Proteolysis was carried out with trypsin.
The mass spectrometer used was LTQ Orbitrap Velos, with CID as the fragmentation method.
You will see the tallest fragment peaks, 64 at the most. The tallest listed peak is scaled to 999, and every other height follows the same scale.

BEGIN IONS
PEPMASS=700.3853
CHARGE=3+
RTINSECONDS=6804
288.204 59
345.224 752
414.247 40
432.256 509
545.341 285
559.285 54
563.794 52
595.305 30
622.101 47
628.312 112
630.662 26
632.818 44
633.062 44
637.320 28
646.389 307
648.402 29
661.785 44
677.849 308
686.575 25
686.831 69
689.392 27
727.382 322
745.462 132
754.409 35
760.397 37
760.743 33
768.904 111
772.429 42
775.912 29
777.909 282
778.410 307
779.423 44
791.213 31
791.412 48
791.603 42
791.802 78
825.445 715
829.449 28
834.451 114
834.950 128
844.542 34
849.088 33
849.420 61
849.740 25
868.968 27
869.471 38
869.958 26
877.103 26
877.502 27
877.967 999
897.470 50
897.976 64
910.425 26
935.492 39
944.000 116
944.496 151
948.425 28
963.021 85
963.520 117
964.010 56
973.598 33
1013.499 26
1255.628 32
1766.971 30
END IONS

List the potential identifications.
1) VLGGMTPEQ(+0.98)VIEVVTISGLR | 95%

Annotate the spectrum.
288.204: y2
345.224: y3
414.247: y4-H2O
432.256: y4
545.341: y5
559.285: b6
646.389: y6
745.462: y7
877.967: y16-H2O 2+
935.492: y18-NH3 2+
944.000: y18 2+
944.496: y18 2+ isotope
1013.499: b10
1255.628: b12

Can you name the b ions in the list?
b6, b10 and b12.

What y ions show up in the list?
y2, y3, y4, y5, y6, y7 and y18.

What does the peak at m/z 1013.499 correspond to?
It is b10 at m/z 1013.499: the first 10 residues (VLGGMTPEQV), charge 1+.

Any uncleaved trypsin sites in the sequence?
No site was missed.